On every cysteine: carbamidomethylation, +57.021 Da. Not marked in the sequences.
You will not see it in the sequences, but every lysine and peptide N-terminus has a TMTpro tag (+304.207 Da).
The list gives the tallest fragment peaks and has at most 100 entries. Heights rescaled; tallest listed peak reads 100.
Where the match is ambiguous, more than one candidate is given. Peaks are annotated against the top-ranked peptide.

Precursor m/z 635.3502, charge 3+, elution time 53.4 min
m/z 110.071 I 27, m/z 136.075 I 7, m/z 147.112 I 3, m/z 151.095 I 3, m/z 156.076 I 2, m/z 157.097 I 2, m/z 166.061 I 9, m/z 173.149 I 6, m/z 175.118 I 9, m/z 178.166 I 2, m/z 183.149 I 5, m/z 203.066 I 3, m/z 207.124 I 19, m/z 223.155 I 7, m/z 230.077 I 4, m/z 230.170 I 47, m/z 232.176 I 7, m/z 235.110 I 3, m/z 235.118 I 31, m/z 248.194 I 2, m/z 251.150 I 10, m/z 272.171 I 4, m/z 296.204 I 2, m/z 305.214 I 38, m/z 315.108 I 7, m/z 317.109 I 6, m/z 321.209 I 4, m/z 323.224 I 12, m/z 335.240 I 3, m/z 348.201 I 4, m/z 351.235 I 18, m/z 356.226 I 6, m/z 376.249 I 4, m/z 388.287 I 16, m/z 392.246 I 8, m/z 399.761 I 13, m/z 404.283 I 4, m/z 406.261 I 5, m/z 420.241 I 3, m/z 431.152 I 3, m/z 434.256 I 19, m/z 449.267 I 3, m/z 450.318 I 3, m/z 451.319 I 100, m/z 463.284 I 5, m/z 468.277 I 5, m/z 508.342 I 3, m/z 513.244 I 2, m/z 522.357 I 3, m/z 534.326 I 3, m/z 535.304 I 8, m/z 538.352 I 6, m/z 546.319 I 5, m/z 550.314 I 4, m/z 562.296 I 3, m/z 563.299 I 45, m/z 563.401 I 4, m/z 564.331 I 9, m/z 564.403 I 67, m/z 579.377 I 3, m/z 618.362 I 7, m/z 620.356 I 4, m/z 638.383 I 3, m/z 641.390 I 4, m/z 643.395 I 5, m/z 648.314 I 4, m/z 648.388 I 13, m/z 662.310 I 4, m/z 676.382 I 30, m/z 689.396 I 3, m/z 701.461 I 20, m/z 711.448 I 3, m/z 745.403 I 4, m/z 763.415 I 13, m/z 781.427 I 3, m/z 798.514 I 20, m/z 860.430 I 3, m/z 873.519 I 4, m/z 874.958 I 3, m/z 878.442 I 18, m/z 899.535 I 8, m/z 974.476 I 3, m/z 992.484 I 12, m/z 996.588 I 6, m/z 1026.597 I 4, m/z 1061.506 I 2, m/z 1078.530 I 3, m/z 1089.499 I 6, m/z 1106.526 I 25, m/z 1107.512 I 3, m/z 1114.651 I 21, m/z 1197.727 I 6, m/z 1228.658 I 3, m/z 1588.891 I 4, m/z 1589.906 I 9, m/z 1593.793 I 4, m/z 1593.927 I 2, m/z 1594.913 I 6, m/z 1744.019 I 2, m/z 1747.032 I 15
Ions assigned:
imm H	110.07
int(SD)	203.07
int(PH-CO)	207.12
int(HL-CO)	223.16
int(DN)	230.08
int(PH)	235.12
int(HL)	251.15
cleaved tag	305.21
int(SDN)	317.11
int(PHL)	348.20
y3 2+	351.24
y4 2+	399.76
a1	406.26
int(SDNN)	431.15
b1	434.26
y1	451.32
a2	535.30
b2	563.30
y2	564.40
a3	648.39
b9-NH3 2+	662.31
b3	676.38
y3	701.46
b4-H2O	745.40
b4	763.42
y4	798.51
b5-H2O	860.43
b5	878.44
b6-H2O	974.48
b6	992.48
y6	1026.60
a7	1078.53
b7-NH3	1089.50
b7	1106.53
y8	1228.66
Matches: {"EEISDNNPHLK": "very high, 99%"}
PTMs: only the fixed ones; Calculated monoisotopic mass: 1903.0296 Da; Mass error: -0.5 ppm; Bond coverage: 10 of 10; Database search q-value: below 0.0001; Measured neutral mass: 1903.029 Da; Order taken from the database: none

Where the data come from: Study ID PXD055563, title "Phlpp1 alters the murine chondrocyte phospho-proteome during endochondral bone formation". Organism(s): Mus musculus. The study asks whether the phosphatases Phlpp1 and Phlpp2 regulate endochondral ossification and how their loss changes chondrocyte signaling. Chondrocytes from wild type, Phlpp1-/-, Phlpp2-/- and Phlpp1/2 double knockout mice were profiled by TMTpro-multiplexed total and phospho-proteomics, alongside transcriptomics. The sample: material: chondrocytes; extract: total protein (unenriched); fraction: 05. The proteins were cleaved with trypsin. Spectra were acquired on Orbitrap Fusion Lumos.